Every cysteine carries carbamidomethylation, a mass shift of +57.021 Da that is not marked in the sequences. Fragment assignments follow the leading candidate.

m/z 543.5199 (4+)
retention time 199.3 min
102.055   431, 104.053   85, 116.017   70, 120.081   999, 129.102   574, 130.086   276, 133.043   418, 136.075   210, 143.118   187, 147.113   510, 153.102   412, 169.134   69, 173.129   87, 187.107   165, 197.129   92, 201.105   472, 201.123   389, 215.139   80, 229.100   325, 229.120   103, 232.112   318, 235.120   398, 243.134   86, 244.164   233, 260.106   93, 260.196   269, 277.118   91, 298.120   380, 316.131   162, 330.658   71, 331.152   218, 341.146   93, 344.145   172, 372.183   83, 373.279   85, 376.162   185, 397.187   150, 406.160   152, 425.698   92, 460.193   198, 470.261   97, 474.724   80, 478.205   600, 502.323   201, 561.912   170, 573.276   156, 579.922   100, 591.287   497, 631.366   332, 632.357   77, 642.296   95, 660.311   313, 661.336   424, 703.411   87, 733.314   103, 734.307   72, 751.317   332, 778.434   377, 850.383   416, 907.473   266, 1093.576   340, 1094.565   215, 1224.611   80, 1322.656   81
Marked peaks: 147.113: y1 +K | 260.196: y2 +L | 373.279: y3 +L | 502.323: y4 +E | 631.366: y5 +E | 778.434: y6 +F | 907.473: y7 +E | 1093.576: y9 +SV | 1224.611: y10 +M | 661.336: y11^2 +P | 235.120: b2 +HP | 478.205: b4 +NE | 591.287: b5 +I | 751.317: b6 +C | 376.162: b6^2 | 850.383: b7 +V | 425.698: b7^2 | 129.102: y1-H2O | 130.086: y1-NH3 | 331.152: b3-H2O | 460.193: b4-H2O | 573.276: b5-H2O | 733.314: b6-H2O | 169.134: internal-VP-CO | 187.107: internal-SV | 197.129: internal-VP | 201.105: internal-PM-CO | 201.123: internal-VE-CO | 215.139: internal-EI-CO | 229.100: internal-PM | 229.120: internal-VE | 232.112: internal-CV-CO | 243.134: internal-EI | 260.106: internal-CV | 277.118: internal-EF | 298.120: internal-PMS-H2O | 316.131: internal-PMS | 341.146: internal-PNE | 406.160: internal-EFE | 102.055: immonium E | 104.053: immonium M | 120.081: immonium F | 133.043: immonium C(cam)
Potential peptides: {"HPNEICVPMSVEFEELLK": "very strong, 99%"}
Elemental formula: C96H151N23O30S2
Calculated monoisotopic mass: 2170.0439 Da
Mass error: +3.1 ppm
Explained intensity: 80%
Bonds covered: 14 of 17
Species: Homo sapiens
Stretches of unproven order: H1-P2, N3-E4, S10-V11

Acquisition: The origin of the sample is Homo sapiens. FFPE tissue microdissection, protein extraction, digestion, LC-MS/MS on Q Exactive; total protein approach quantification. Experimental condition: material: colorectal tissue, microdissected cells (FFPE); clinical group: adenoma. Protease used: trypsin. Fragmentation: HCD.